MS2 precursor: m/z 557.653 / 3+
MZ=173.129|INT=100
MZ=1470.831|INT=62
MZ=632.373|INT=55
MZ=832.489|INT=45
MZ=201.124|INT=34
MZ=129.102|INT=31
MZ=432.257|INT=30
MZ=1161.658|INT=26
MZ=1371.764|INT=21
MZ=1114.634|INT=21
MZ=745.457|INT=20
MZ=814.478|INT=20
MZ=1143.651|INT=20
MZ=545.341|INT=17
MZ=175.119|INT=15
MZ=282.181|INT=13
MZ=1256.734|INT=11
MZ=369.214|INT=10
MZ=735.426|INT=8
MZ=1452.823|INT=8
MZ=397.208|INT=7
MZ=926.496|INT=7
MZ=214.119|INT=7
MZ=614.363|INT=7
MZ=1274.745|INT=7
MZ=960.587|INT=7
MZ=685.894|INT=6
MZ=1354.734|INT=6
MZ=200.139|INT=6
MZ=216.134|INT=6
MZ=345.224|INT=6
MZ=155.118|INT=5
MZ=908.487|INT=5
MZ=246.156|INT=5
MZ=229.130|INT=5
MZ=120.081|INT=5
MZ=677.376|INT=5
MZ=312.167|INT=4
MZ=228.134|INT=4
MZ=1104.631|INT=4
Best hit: SLVN[-17.0265]LGGSKSISISVAR (more likely than not, 75%)
Assigned peaks: a2 at 173.129 | y15 at 1470.831 | y6 at 632.373 | y8 at 832.489 | b2 at 201.124 | y4 at 432.257 | y12 at 1161.658 | y14 at 1371.764 | y7 at 745.457 | y8-H2O at 814.478 | y12-H2O at 1143.651 | y5 at 545.341 | y1 at 175.119 | b3-H2O at 282.181 | y13-H2O at 1256.734 | a4 at 369.214 | y15-H2O at 1452.823 | b4 at 397.208 | b10 at 926.496 | y6-H2O at 614.363 | y13 at 1274.745 | y9 at 960.587 | y14-NH3 at 1354.734 | int. SK at 216.134 | y3 at 345.224 | b10-H2O at 908.487 | y2 at 246.156 | y2-NH3 at 229.130 | y14-H2O(2+) at 677.376 | int. LGG at 228.134 | y11 at 1104.631

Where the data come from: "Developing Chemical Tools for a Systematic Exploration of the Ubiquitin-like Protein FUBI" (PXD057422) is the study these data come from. The biological source of the sample is Homo sapiens. Experimental condition: strain: HEK293T; material: cell lysate pulldown; extract: neutravidin affinity pulldown. Enzymatic digestion was performed using trypsin. Spectra from Orbitrap Exploris 480. Note that fragments of known charge are reported as if singly charged.